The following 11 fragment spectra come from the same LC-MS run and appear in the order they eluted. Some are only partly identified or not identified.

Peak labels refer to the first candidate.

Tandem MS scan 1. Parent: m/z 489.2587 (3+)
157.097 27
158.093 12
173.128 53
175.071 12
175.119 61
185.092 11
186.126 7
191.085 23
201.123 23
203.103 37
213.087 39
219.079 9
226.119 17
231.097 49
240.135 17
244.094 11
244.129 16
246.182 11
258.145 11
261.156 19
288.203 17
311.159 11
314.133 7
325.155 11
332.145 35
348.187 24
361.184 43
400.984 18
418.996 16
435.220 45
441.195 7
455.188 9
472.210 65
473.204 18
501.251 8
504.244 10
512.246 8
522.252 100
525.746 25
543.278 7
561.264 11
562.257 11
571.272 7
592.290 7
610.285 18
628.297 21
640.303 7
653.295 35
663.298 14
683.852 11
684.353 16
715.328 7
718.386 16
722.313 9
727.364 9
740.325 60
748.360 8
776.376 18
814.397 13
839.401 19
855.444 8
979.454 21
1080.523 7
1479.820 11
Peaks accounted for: [(979.45, "b8"), (718.39, "y7"), (684.35, "y12++ iso1"), (683.85, "y12++"), (246.18, "y2"), (855.44, "y8"), (748.36, "b6"), (571.27, "y10++")]
Hits:
1) VPKND(cam)HAC(cam)LGAVK [15%]
2) VPK(cam)NDHAC(cam)LGAVK [10%]
3) VPKNDH(cam)AC(cam)LGAVK [10%]

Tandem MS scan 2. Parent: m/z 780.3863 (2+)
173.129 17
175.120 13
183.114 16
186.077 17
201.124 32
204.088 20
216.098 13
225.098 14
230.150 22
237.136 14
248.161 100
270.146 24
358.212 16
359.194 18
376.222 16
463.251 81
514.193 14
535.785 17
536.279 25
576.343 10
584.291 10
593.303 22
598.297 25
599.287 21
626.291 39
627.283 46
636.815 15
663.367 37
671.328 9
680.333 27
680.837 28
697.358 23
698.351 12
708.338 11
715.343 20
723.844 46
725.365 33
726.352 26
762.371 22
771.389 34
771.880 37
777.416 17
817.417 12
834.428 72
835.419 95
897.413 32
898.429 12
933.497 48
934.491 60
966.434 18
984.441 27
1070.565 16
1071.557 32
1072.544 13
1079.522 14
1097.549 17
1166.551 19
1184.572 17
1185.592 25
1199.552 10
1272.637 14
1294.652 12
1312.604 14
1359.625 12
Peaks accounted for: [(248.16, "y2"), (835.42, "y8"), (463.25, "y4"), (934.49, "y9"), (723.84, "y14++"), (626.29, "b6"), (771.88, "precursor-NH3++"), (663.37, "y6"), (771.39, "precursor-H2O++"), (725.37, "b7"), (201.12, "b2"), (897.41, "b9"), (1071.56, "y10"), (680.84, "y13++ iso1"), (680.33, "y13++"), (984.44, "b10"), (536.28, "y10++"), (598.30, "a6"), (1185.59, "y11"), (270.15, "b3-H2O"), (593.30, "y11++"), (230.15, "y2-H2O"), (715.34, "y14-NH3++"), (1166.55, "b12-H2O"), (359.19, "y3-NH3"), (966.43, "b10-H2O"), (173.13, "a2"), (1184.57, "b12"), (1097.55, "b11"), (376.22, "y3"), (183.11, "b2-H2O"), (358.21, "y3-H2O"), (636.82, "y12++"), (1079.52, "b11-H2O"), (1272.64, "y12"), (237.14, "HV internal"), (1312.60, "b13"), (216.10, "SQ internal"), (817.42, "y8-H2O"), (708.34, "b7-NH3"), (584.29, "y11-H2O++"), (576.34, "y5"), (671.33, "y13-H2O++")]
Hits:
1) ISSSNHVGN(deam)SISQTK [80%]
2) ISSSN(deam)HVGNSISQTK [15%]

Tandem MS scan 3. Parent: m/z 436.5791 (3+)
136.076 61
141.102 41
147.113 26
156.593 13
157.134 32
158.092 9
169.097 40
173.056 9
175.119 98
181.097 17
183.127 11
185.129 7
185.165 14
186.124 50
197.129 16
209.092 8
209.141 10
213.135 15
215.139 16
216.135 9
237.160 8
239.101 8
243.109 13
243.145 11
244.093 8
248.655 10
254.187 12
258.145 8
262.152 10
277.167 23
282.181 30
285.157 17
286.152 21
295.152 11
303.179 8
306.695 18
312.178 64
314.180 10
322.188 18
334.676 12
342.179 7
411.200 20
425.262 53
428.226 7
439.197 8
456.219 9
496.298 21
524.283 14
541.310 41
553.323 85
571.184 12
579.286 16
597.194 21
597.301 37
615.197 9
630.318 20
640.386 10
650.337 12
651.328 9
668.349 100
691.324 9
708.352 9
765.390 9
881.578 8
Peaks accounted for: [(668.35, "y6"), (175.12, "y1"), (553.32, "y5"), (312.18, "y2"), (425.26, "y3"), (541.31, "b6"), (141.10, "b2-H2O++"), (157.13, "AI-CO internal"), (282.18, "b2-NH3"), (277.17, "y5++"), (496.30, "y4"), (322.19, "AIH internal"), (213.14, "y3++"), (524.28, "b6-NH3"), (243.11, "AGGG internal"), (156.59, "y2++"), (334.68, "y6++"), (650.34, "y6-H2O"), (295.15, "y2-NH3"), (262.15, "b6-H2O++"), (248.66, "y4++"), (314.18, "KAGG internal"), (158.09, "y1-NH3"), (173.06, "DG internal"), (651.33, "y6-NH3"), (244.09, "DGA internal"), (185.13, "AI internal")]
Hits:
1) (cam)-LKAGGGVDGAIHR [40%]
2) LK(cam)AGGGVDGAIHR [35%]

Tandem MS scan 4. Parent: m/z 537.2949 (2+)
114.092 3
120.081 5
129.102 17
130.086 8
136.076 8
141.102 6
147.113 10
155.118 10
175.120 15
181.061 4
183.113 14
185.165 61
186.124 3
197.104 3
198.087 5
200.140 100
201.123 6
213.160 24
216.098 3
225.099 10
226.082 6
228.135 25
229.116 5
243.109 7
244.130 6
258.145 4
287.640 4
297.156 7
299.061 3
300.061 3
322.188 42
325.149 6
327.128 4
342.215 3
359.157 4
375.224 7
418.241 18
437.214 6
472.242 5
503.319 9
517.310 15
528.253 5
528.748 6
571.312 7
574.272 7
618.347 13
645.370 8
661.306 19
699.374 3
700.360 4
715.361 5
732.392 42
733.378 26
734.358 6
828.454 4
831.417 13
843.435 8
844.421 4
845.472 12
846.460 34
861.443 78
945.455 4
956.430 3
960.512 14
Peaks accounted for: [(200.14, "a2"), (846.46, "y7"), (733.38, "y6"), (228.14, "b2"), (129.10, "y1-H2O"), (618.35, "y5"), (147.11, "y1"), (503.32, "y4"), (130.09, "y1-NH3"), (375.22, "y3"), (472.24, "LDN(deam)K internal"), (715.36, "y6-H2O"), (258.15, "y2-H2O"), (828.45, "y7-H2O"), (359.16, "DN(deam)K internal"), (699.37, "b6")]
Hits:
1) NILDN(deam)KVEK [99%]

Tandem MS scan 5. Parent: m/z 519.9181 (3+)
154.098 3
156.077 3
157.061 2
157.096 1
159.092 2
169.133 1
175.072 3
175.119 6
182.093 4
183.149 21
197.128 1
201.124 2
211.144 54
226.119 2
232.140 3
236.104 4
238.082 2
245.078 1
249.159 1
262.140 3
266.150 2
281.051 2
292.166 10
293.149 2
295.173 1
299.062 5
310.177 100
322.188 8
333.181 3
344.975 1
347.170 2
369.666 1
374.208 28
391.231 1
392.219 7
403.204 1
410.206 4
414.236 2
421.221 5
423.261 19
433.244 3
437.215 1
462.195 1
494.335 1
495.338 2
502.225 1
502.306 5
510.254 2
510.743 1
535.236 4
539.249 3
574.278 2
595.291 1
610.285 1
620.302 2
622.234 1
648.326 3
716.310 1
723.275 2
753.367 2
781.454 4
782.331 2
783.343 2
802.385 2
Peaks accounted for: [(535.24, "y5"), (182.09, "b2-H2O"), (410.21, "b4"), (648.33, "y6"), (539.25, "b5"), (333.18, "y3"), (262.14, "y2"), (510.25, "y10++"), (782.33, "b8"), (295.17, "b3-H2O"), (437.22, "y8-H2O++"), (610.29, "b6")]
Hits:
1) QALD(-h2o)EAGDKLSDADK [20%]
2) QALDE(-h2o)AGDKLSDADK [10%]
3) QALDEAGD(-h2o)KLSDADK [5%]

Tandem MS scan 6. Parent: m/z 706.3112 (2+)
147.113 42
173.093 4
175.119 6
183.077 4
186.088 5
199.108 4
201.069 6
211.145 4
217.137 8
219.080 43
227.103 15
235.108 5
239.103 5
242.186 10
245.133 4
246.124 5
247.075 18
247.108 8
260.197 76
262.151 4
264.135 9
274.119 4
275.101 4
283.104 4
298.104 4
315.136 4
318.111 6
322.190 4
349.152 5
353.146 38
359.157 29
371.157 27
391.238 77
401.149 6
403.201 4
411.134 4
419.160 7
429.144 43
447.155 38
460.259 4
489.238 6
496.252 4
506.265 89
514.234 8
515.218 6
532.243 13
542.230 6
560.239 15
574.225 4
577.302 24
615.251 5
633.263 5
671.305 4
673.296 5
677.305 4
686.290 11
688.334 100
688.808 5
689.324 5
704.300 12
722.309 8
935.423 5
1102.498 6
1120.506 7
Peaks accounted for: no ion series assigned
Hits: no confident match

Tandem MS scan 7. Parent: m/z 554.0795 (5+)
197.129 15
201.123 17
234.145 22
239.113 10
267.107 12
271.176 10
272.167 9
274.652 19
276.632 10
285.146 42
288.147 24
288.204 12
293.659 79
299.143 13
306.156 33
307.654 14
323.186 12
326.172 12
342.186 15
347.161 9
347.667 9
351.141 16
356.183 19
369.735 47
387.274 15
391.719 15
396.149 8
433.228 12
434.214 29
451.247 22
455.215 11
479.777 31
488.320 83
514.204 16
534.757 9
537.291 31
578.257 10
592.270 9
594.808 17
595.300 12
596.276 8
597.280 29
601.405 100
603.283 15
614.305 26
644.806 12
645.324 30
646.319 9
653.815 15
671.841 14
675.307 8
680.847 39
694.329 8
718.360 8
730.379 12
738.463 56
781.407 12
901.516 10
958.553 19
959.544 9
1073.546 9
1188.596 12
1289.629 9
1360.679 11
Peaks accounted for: [(601.41, "y5"), (488.32, "y4"), (738.46, "y6"), (369.74, "y6++"), (680.85, "y12++"), (306.16, "b2-H2O"), (479.78, "y8++"), (537.29, "y9++"), (645.32, "y11++"), (597.28, "b4-H2O"), (434.21, "b3-H2O"), (958.55, "y8"), (201.12, "TV internal"), (594.81, "y10++"), (197.13, "PV internal"), (387.27, "y3"), (671.84, "y12-H2O++"), (299.14, "b4-H2O++"), (730.38, "y13++"), (326.17, "PVE internal"), (288.20, "y2"), (1188.60, "y10"), (267.11, "EH internal"), (1360.68, "y12"), (455.22, "PVEE internal"), (239.11, "HT internal"), (271.18, "y2-NH3"), (901.52, "y7"), (1289.63, "y11"), (592.27, "PVEEH internal"), (347.67, "b5-H2O++"), (694.33, "b5-H2O"), (396.15, "EEH internal")]
Hits:
1) K(cm)HQYPVEEHTVATDDGYHLTVLR [35%]

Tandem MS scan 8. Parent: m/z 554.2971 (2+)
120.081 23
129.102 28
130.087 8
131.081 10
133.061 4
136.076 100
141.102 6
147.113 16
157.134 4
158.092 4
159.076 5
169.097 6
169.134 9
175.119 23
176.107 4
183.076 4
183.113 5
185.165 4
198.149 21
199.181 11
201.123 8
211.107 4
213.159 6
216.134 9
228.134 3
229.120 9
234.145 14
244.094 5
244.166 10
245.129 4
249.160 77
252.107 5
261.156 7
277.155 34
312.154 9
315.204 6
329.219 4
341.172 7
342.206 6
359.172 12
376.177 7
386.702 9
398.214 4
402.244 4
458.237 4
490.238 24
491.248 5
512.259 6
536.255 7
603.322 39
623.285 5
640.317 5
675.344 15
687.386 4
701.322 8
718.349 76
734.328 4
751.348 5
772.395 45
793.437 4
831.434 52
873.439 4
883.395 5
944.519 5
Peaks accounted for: [(136.08, "immonium Y"), (249.16, "a2"), (718.35, "y6"), (831.43, "y7"), (603.32, "y5"), (277.16, "b2"), (490.24, "y4"), (175.12, "y1"), (229.12, "IN(deam) internal"), (201.12, "IS internal"), (701.32, "y6-NH3"), (944.52, "y8"), (183.11, "IS-H2O internal"), (158.09, "y1-NH3")]
Hits:
1) YLIN(deam)ISNNR [90%]

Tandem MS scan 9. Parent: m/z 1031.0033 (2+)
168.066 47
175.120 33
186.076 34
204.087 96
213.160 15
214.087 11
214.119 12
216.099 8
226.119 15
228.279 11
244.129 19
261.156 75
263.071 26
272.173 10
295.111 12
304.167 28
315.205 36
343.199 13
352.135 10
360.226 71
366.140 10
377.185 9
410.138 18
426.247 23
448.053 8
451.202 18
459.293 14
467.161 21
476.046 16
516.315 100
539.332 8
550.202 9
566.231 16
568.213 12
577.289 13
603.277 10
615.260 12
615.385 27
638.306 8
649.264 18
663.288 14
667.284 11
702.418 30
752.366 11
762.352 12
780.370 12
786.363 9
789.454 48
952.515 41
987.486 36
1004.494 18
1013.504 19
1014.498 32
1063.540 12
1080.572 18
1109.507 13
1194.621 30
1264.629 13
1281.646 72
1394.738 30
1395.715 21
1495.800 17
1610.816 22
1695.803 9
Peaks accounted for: [(516.32, "y5"), (261.16, "y2"), (1281.65, "y12"), (360.23, "y3"), (789.45, "y8"), (952.52, "y9"), (1394.74, "y13"), (1194.62, "y11"), (702.42, "y7"), (304.17, "b3"), (615.39, "y6"), (263.07, "M(ox)D internal"), (1610.82, "y15"), (467.16, "GFM(ox)D internal"), (244.13, "y2-NH3"), (649.26, "b6-H2O"), (410.14, "FM(ox)D internal"), (451.20, "b4"), (1080.57, "y10"), (1495.80, "y14"), (566.23, "b5"), (459.29, "y4"), (1264.63, "y12-NH3"), (1109.51, "b10"), (343.20, "y3-NH3"), (780.37, "b7"), (214.12, "VN internal"), (762.35, "b7-H2O"), (295.11, "FM(ox) internal"), (1063.54, "y10-NH3"), (752.37, "a7"), (667.28, "b6"), (603.28, "b6-CH4SO"), (352.14, "GFM(ox) internal")]
Hits:
1) VGFM(ox)DTLSNQYSSVGVVNK [99%]

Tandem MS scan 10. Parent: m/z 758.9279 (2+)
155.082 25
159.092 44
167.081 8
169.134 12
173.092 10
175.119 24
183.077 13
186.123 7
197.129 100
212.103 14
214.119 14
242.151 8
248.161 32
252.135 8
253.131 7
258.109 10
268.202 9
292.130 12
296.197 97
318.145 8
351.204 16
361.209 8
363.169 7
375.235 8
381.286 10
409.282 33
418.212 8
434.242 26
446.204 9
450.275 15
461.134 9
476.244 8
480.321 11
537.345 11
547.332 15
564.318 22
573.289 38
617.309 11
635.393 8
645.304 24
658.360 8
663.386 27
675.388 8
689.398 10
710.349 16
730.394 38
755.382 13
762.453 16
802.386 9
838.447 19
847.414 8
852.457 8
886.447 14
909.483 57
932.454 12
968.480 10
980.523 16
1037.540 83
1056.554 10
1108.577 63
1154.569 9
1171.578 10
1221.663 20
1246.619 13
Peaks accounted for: [(197.13, "b2"), (296.20, "b3"), (1037.54, "y10"), (1108.58, "y11"), (909.48, "y8"), (409.28, "b4"), (175.12, "y1"), (1221.66, "y12"), (980.52, "y9"), (169.13, "a2"), (292.13, "YQ internal"), (480.32, "b5"), (537.35, "b6"), (381.29, "a4"), (689.40, "y6"), (268.20, "a3"), (375.24, "y3"), (852.46, "y7"), (242.15, "LAG internal")]
Hits:
1) (+26)-IGVLAGAGYQSVTVR [85%]

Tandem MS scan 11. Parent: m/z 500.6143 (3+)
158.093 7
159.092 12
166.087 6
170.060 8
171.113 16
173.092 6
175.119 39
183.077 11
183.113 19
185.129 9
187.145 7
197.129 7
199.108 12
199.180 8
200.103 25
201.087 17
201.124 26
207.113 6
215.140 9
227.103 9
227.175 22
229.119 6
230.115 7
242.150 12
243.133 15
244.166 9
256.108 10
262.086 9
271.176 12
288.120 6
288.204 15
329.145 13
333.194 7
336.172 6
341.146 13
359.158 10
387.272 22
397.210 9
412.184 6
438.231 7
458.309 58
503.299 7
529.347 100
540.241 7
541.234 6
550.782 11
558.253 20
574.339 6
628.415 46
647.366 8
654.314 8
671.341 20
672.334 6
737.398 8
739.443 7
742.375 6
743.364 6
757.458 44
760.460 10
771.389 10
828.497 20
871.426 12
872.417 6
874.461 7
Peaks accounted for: [(529.35, "y5"), (458.31, "y4"), (628.42, "y6"), (757.46, "y7"), (175.12, "y1"), (201.12, "EV-CO internal"), (200.10, "b2"), (387.27, "y3"), (828.50, "y8"), (558.25, "b5"), (671.34, "b6"), (201.09, "AE internal"), (171.11, "VA internal"), (288.20, "y2"), (341.15, "QET-H2O internal"), (329.15, "b3"), (871.43, "b8"), (242.15, "QL internal"), (271.18, "y2-NH3"), (183.08, "b2-NH3"), (359.16, "QET internal"), (185.13, "LA internal"), (654.31, "b6-NH3"), (230.12, "TQ internal"), (739.44, "y7-H2O"), (158.09, "y1-NH3"), (540.24, "b5-H2O"), (412.18, "b4-H2O"), (229.12, "EV internal"), (173.09, "AE-CO internal"), (742.38, "b7")]
Hits:
1) AQETQLAEVAAVLR at M+1 [99%]

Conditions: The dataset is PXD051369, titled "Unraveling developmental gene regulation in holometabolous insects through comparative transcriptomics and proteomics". The sample under study is from Bombyx mori. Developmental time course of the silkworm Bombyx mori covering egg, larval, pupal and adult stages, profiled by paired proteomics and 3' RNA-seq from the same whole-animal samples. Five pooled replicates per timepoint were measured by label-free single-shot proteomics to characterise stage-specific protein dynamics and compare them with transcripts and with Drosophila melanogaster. Conditions of this sample: material: whole animal; time: egg, freshly laid (white); stage: egg. Proteins were subjected to digestion with trypsin. Setup: Orbitrap Exploris 480, HCD.